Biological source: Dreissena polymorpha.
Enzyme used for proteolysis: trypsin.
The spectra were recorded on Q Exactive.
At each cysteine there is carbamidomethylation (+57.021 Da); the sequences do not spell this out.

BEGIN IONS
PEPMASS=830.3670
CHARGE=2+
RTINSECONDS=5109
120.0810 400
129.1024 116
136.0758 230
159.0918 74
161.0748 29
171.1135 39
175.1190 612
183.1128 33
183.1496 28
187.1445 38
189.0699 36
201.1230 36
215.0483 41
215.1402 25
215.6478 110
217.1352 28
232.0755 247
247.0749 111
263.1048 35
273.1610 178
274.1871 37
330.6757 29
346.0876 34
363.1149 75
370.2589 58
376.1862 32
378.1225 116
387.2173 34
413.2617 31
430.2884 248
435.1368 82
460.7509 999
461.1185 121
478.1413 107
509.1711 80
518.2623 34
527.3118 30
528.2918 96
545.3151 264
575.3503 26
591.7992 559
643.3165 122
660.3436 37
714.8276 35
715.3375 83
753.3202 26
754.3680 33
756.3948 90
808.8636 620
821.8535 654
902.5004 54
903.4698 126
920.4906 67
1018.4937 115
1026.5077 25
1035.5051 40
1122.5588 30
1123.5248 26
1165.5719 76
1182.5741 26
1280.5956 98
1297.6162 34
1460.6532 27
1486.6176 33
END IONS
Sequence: [+43.0058]-GMMDFDFLDDVRR (55%)
Observed mass: 1658.719 Da
Peaks accounted for: y7²⁺ at 460.75; precursor-NH3²⁺ at 821.85; y1 at 175.12; y9²⁺ at 591.80; immonium F at 120.08; y4 at 545.32; y3 at 430.29; b2 at 232.08; y7-NH3 at 903.47; y5-NH3 at 643.32; y8-NH3 at 1018.49; internal-MD at 247.07; b4 at 478.14; y10-NH3 at 1280.60; y4-NH3 at 528.29; y6-NH3 at 756.39; internal-MDFD at 509.17; y9-NH3 at 1165.57; b3 at 363.11; y7 at 920.49; y5 at 660.34; internal-DF at 263.10; y11²⁺ at 714.83; y8²⁺ at 518.26; y6²⁺ at 387.22; y10 at 1297.62; internal-DFL at 376.19; y3-NH3 at 413.26